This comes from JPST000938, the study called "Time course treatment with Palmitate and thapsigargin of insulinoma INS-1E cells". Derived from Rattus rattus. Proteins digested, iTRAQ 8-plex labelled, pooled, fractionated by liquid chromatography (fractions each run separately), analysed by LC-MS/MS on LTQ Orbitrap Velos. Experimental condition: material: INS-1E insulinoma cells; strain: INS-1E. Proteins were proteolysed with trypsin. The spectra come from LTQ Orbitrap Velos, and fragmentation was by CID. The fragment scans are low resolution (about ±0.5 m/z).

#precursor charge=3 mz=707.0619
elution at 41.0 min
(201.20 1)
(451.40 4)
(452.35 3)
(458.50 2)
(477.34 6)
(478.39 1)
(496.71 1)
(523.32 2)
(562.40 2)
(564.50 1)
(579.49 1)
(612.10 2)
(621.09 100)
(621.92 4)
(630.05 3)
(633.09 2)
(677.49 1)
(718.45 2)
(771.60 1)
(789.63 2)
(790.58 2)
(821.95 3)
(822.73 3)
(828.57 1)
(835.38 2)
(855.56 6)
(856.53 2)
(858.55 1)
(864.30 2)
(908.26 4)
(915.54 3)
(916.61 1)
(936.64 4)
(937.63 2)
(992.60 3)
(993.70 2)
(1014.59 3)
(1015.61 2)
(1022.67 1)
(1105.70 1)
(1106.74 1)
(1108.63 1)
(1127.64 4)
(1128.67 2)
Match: [iTRAQ8plex]-GDGPVQGVIHFEQK[iTRAQ8plex] 99%
Molecular formula: C81[13C]14H151N25[15N]2O27
Calculated mass: 2118.1683 Da
Cleavages seen: 6 of 13
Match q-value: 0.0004
Precursor neutral mass: 2118.164 Da
Order taken from the database: G1-D2, G3-G7, F11-Q13
Fragment matches: 451.40 is y(1), 477.34 is b(2), 478.39 is b(2) iso1, 633.09 is b(10)++, 821.95 is y(12)++, 855.56 is y(4), 856.53 is y(4) iso1, 915.54 is b(7), 916.61 is b(7) iso1, 992.60 is y(5), 993.70 is y(5) iso1, 1014.59 is b(8), 1015.61 is b(8) iso1, 1127.64 is b(9), 1128.67 is b(9) iso1